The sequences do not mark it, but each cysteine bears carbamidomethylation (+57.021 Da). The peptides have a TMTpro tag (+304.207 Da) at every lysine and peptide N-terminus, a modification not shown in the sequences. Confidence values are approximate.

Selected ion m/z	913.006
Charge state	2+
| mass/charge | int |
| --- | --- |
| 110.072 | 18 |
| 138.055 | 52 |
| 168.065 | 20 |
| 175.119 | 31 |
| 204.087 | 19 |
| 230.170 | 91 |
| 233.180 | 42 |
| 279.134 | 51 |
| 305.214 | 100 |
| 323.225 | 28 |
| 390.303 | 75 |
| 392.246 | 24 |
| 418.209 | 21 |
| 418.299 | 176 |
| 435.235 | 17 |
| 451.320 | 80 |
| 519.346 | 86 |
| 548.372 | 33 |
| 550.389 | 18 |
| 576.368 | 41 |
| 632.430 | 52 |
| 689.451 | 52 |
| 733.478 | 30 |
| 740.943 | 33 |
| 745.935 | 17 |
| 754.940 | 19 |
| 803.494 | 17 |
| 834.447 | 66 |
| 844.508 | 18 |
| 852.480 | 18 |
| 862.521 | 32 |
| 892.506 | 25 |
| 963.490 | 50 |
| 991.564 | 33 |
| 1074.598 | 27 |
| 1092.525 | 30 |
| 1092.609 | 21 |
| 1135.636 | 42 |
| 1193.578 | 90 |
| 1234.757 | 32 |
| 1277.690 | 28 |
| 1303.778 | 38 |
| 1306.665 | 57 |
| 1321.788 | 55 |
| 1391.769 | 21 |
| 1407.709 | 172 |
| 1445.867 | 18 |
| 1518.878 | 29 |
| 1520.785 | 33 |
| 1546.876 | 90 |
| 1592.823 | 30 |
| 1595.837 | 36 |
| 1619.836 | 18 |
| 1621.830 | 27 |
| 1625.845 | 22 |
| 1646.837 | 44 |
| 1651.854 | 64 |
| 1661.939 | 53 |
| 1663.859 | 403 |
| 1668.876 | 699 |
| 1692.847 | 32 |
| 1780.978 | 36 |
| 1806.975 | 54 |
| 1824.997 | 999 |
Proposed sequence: LTITEETANIRPY
Conf.: 0.99
Next best: none found
Elemental formula: C75[13C]7H134N18[15N]2O26
Monoisotopic mass: 1823.9954 Da
Intensity explained: 49%
Bond coverage: 10 of 12
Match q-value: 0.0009
Protein match: Phenylalanine--tRNA ligase beta subunit (FARSB, A0A9F2NHU9)
Organism: Python bivittatus
Precursor neutral mass: 1823.997 Da
Termini: one end was not made by the enzyme
Order not shown by the fragments: A8-N9, P12-Y13
Peak assignments: 279.134 is y2; 305.214 is tag ion; 390.303 is a1; 418.209 is y3-NH3; 418.299 is b1; 435.235 is y3; 519.346 is b2; 632.430 is b3; 733.478 is b4; 834.447 is y7; 844.508 is b5-H2O; 862.521 is b5; 963.490 is y8; 991.564 is b6; 1074.598 is b7-H2O; 1092.525 is y9; 1092.609 is b7; 1193.578 is y10; 1277.690 is b9; 1306.665 is y11; 1407.709 is y12; 1518.878 is a11; 1546.876 is b11; 1824.997 is precursor

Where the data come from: The sample analysed here came from Python bivittatus. Digestion: trypsin. Acquisition was done on Q Exactive HF-X. Peaks come from MaxQuant's processed lists, in which most multiply charged fragments are given as 1+.